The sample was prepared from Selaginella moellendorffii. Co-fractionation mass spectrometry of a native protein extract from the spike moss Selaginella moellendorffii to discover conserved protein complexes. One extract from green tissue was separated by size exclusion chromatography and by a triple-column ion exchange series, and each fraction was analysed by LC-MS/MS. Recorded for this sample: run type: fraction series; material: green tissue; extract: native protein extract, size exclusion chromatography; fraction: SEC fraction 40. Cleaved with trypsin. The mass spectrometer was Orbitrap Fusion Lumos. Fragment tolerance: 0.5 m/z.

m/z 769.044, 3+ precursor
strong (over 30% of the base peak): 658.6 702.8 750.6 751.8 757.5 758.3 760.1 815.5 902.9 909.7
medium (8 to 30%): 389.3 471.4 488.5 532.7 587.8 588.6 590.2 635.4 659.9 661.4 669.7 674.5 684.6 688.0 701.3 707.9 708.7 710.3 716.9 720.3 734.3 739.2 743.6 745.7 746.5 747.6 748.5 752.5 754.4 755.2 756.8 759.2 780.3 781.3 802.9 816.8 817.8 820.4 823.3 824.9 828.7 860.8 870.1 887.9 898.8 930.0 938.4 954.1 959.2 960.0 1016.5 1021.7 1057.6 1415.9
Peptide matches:
* [Acetyl]-ASTEAAELDTGKESVLEWAQK - fairly confident, 90%
PTMs: acetylation on the N-terminus | Elemental formula: C99H157N25O38 | Matched intensity: 27%
Interpreted peaks: {"y5+": 661.4, "y14++": 802.9, "y16++": 902.9, "y17++": 938.4, "y19+++": 702.8, "b8+": 815.5, "b14++": 716.9, "b16++": 823.3, "b17++": 887.9, "b14-H2O++": 707.9, "b15-H2O++ or y6-NH3+": 757.5}